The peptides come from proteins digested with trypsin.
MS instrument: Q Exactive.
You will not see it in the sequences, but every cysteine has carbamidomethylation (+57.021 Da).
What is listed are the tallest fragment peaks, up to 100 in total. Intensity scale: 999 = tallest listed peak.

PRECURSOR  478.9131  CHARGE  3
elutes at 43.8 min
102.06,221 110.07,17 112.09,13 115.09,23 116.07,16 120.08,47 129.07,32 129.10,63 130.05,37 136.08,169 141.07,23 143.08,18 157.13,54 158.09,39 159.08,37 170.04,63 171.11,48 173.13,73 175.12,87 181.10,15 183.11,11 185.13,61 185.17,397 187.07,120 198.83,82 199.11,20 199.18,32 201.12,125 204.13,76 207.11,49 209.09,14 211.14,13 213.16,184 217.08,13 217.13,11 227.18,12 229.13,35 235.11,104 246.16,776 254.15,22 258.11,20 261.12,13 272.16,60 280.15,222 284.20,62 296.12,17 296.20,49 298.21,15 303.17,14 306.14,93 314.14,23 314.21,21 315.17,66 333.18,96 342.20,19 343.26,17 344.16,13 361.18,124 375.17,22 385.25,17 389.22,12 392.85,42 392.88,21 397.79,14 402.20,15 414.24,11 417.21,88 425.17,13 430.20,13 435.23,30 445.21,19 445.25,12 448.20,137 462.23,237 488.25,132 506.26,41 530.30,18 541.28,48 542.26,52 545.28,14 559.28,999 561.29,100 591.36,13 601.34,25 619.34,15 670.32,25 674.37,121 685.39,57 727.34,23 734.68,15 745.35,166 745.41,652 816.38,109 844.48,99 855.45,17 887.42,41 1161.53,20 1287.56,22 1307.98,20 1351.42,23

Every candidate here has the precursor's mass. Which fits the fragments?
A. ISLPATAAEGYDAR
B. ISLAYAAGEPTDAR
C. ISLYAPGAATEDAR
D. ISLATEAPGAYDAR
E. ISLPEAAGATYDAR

B, namely ISLAYAAGEPTDAR. Matching the b and y ions to the spectrum gives 6 for A, 14 for B, 7 for C, 7 for D and 6 for E.

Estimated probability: 0.99
Fragment matches: E immonium (102.06); R-NH3 immonium (112.09); AA-CO internal (115.09); AG internal (129.07); Y immonium (136.08); AA internal (143.08); LA-CO internal (157.13); y1-NH3 (158.09); GE-CO internal (159.08); PT-CO internal (171.11); a2 (173.13); y1 (175.12); y3^2 (181.10); b2-H2O (183.11); LA internal (185.13); GE internal (187.07); PT internal (199.11); b2 (201.12); AY-CO internal (207.11); TD internal (217.08); y2-NH3 (229.13); AY internal (235.11); y2 (246.16); SLA-H2O internal (254.15); AGE internal (258.11); SLA internal (272.16); y5^2 (280.15); PTD-H2O internal (296.12); b3-H2O (296.20); AYA internal (306.14); PTD internal (314.14); b3 (314.21); y3-NH3 (344.16); y3 (361.18); b4 (385.25); SLAY internal (435.23); y4-NH3 (445.21); y4 (462.23); b5-H2O (530.30); y5-H2O (541.28); y5-NH3 (542.26); y5 (559.28); b6-H2O (601.34); b6 (619.34); y6-H2O (670.32); y7-H2O (727.34); y7 (745.35); y8 (816.38); y9 (887.42)